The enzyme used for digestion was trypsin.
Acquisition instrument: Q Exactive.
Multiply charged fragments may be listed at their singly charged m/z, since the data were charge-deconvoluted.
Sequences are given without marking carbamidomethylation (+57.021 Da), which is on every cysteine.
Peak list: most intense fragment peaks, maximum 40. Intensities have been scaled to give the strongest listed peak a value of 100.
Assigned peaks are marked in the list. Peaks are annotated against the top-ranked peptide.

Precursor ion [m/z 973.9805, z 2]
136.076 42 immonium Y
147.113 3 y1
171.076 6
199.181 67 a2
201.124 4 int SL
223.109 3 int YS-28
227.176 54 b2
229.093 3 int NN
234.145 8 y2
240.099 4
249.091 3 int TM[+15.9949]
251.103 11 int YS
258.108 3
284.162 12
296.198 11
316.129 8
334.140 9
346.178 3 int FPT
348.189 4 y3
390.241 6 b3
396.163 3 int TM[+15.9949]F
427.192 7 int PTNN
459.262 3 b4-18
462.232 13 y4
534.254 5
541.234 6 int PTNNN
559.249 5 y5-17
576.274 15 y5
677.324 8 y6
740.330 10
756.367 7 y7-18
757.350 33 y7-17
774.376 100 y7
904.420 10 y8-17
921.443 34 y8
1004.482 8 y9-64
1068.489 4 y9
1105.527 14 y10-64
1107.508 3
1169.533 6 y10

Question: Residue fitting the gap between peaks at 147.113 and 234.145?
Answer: A difference of 87.032 is observed; it matches serine (S), residue mass 87.032.

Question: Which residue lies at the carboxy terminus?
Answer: Lysine (K).

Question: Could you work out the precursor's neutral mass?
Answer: From (m/z − 1.00728) × 2 we get 1945.946 Da.

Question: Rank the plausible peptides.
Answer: LIYSTSLTM[+15.9949]FPTNNNSK
Posterior probability: 0.99

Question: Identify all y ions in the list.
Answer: y1, y2, y3, y4, y5, y6, y7, y8, y9 and y10.

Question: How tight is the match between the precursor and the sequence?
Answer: The expected m/z is 973.9800, making the error +0.5 ppm.

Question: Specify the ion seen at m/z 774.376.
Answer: Peak at m/z 774.376, assigned y7: the last 7 residues (PTNNNSK), charge 1+.

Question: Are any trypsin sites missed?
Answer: None present.